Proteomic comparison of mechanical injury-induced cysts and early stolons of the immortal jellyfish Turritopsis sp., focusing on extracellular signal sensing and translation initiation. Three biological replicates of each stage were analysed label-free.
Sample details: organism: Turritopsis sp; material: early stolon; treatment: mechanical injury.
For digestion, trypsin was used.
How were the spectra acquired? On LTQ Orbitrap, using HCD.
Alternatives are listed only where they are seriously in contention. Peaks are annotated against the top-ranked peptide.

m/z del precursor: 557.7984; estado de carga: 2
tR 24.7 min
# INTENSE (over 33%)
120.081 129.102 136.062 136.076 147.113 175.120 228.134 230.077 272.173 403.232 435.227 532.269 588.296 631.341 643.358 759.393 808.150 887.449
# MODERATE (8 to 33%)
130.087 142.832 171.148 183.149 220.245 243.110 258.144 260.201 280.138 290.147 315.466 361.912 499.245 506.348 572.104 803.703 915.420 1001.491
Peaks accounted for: 175.120 = y1, 290.147 = y2, 403.232 = y3, 532.269 = y4, 631.341 = y5, 759.393 = y6, 887.449 = y7, 1001.491 = y8, 228.134 = b2, 435.227 = y7-H2O^2
Peptide: LNQQVEIDR (confidence 0.99)
Mods: none | Matched intensity: 37% | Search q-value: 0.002 | Measured neutral mass: 1113.582 Da | Stretches of unproven order: none